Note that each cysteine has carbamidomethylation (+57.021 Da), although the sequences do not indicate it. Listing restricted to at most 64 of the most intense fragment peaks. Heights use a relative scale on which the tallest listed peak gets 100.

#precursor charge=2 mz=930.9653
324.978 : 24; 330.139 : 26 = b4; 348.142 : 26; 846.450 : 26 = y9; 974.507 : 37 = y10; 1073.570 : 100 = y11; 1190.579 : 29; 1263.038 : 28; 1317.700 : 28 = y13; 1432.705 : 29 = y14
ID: SGANVDMIVQNVSAAATGR
Confidence: 90%
Elemental formula: C75H129N25O28S
Theoretical neutral mass: 1859.9160 Da
Cleavages seen: 6 of 18
Order not shown by the fragments: S1-N4, M7-I8, N11-R19

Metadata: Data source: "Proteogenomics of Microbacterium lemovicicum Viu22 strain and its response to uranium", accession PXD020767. The specimen is from Microbacterium sp. LEw-1055. Proteins were digested with trypsin. Measurements were performed with Q Exactive HF as the instrument.